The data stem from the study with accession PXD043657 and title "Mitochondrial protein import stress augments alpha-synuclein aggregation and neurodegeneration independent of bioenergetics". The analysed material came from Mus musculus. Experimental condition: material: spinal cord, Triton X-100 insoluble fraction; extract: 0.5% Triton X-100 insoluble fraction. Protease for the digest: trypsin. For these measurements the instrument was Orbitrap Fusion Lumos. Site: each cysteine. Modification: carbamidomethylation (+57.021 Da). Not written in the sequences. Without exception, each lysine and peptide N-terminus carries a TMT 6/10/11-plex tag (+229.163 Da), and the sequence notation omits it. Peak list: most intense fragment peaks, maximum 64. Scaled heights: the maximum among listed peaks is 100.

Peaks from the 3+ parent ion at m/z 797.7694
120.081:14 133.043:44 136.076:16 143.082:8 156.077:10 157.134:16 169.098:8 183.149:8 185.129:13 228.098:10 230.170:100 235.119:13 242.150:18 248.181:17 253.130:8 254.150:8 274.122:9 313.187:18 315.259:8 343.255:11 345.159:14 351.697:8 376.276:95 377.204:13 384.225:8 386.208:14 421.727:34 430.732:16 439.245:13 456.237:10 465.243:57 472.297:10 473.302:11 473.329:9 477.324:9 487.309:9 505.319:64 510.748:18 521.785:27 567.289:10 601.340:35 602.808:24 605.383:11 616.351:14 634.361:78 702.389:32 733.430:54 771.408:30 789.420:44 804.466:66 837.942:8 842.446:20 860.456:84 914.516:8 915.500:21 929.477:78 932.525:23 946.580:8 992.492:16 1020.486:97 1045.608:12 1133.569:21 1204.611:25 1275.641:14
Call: LEETSACLAAALQAVEEK 99%
Mods: only the fixed ones
Formula: C97[13C]8H177N23[15N]2O35S
Monoisotopic mass: 2390.2769 Da
Mass error: +4.0 ppm
Explained intensity: 70%
Protein's organism: Mus musculus
Neutral mass: 2390.286 Da
Order not shown by the fragments: none
Peak annotations:
imm C(cam) 133.043
internal-AA 143.082
internal-LA-CO 157.134
internal-LA 185.129
whole tag 230.170
internal-LQ 242.150
internal-CL 274.122
internal-ALQ 313.187
a1 315.259
b1 343.255
internal-ACL 345.159
y1 376.276
internal-AALQ 384.225
b2 472.297
y2-H2O 487.309
y2 505.319
b3 601.340
y3-H2O 616.351
y3 634.361
b4 702.389
y4 733.430
b5-H2O 771.408
b5 789.420
y5 804.466
b6-H2O 842.446
b6 860.456
y6-H2O 914.516
y6-NH3 915.500
y6 932.525
a7 992.492
b7 1020.486
y7 1045.608
b8 1133.569
b9 1204.611
b10 1275.641